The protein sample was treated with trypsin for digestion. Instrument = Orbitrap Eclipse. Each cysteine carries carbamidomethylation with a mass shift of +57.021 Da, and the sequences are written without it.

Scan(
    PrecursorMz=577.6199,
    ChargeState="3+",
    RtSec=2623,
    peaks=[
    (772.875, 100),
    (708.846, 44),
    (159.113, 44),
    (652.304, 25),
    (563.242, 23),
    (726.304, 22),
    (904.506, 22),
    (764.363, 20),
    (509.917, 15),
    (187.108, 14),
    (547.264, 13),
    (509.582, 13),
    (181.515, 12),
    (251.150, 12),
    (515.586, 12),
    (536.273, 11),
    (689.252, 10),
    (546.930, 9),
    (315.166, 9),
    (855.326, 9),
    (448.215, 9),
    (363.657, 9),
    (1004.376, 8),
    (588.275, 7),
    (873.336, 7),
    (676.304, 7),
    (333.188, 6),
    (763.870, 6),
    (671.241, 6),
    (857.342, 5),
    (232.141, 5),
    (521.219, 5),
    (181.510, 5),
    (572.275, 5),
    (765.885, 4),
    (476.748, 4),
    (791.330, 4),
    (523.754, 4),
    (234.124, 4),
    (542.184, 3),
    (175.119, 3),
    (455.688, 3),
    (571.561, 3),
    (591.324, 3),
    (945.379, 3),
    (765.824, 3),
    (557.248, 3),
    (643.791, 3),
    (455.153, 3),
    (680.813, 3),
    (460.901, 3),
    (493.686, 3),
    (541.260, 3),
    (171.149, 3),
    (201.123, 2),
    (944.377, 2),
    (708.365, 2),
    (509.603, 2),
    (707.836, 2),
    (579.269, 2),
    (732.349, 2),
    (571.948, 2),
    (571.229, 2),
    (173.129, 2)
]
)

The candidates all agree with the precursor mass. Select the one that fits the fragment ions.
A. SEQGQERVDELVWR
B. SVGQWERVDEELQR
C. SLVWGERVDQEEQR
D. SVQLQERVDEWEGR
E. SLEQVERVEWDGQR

D, peptide SVQLQERVDEWEGR. The b and y ions that match come to 1 for A, 3 for B, 2 for C, 12 for D and 2 for E.

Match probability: 0.99
Fragment annotation:
a2+	159.113
y1+	175.119
b2+	187.108
y2+	232.141
b3+	315.166
y12+++	515.586
y8++	523.754
y4+	547.264
precursor-NH3+++	571.948
y9-H2O++	579.269
y9++	588.275
y10-NH3++	643.791
y10++	652.304
y5+	676.304
y11++	708.846
y12-H2O++	763.870
y12-NH3++	764.363
y12++	772.875
y6+	791.330